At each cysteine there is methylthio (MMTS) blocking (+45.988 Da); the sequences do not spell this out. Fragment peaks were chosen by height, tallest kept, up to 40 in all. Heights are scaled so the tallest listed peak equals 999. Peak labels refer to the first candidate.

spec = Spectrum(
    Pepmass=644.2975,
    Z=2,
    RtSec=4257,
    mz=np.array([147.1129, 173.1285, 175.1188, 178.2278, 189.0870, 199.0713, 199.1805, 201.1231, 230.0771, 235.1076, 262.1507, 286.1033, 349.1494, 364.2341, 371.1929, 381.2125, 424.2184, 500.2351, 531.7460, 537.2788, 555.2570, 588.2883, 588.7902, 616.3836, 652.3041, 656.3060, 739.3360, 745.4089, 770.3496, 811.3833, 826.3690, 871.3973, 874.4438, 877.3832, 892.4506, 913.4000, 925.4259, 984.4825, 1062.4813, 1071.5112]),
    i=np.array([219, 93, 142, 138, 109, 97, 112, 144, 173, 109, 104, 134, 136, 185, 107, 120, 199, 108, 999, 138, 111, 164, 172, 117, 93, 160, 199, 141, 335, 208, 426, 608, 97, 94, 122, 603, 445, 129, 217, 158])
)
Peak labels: 147.1129 [y1] | 424.2184 [y4] | 555.2570 [y5] | 656.3060 [y6] | 770.3496 [y7] | 871.3973 [y8] | 984.4825 [y9] | 1071.5112 [y10] | 199.0713 [b2-H2O] | 286.1033 [b3-H2O] | 500.2351 [b5-H2O] | 189.0870 [a2]
Candidate: ESSLTNTMGGYK (0.99)
Elemental formula: C53H86N14O21S; Calculated monoisotopic mass: 1286.5813 Da; Precursor error: -0.6 ppm; Matched intensity: 29%; Bonds covered: 8 of 11; Protein match: Death-associated protein kinase 1 (Dapk1, Q80YE7); Position in protein: 1265-1276; Taxon: Mus musculus; Residues the ladder does not order: E1-S2, G9-Y11

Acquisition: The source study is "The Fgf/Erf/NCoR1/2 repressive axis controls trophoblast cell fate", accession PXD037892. This one is from Mus musculus. Sample conditions: strain: TSGFP trophoblast stem cell line; material: trophoblast stem cells; genotype: Tbl1x-3xFlag overexpression; treatment: PD0325901; dose: 3 µM; extract: anti-FLAG co-immunoprecipitation of nuclear extract, on-bead digest; method: Orbitrap Fusion Lumos. The digestion used trypsin. Spectra were acquired by HCD fragmentation.